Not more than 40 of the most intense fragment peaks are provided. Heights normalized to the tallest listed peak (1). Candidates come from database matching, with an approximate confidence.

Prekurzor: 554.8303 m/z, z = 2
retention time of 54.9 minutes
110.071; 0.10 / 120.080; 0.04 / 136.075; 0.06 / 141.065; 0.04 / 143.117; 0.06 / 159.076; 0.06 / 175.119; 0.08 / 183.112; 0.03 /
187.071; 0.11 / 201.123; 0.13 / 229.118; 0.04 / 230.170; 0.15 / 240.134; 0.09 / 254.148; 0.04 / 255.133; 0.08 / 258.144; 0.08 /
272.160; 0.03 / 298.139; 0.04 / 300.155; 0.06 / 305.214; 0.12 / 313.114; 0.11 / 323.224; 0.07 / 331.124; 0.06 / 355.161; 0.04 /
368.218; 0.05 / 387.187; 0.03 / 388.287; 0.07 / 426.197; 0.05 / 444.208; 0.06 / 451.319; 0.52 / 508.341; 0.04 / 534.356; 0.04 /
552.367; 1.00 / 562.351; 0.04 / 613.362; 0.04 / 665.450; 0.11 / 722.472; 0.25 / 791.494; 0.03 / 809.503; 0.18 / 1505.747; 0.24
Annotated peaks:
159.076: a2
183.112: internal LS-H2O
187.071: b2
201.123: internal LS
229.118: internal DL
240.134: internal LSG-H2O
258.144: internal LSG
272.160: a3
300.155: b3
305.214: whole tag
387.187: b4
426.197: b5-H2O
444.208: b5
451.319: y1
534.356: y2-H2O
552.367: y2
665.450: y3
722.472: y4
791.494: y5-H2O
809.503: y5
ID: ADLSGITK[+304.2071] [firm]
Modifications: a TMTpro tag on K8; Formula: C42[13C]7H86N10[15N]2O16; Monoisotopic mass: 1107.6460 Da; Precursor mass error: +0.0 ppm; Backbone bonds with an ion: 6 of 7; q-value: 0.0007; Protein's organism: Bos taurus

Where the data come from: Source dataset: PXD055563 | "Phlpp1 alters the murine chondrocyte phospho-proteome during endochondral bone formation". The sample material stems from Mus musculus. Sample details: material: chondrocytes; extract: total protein (unenriched); fraction: 09. Proteins were subjected to digestion with trypsin. Note that the instrument was Orbitrap Fusion Lumos.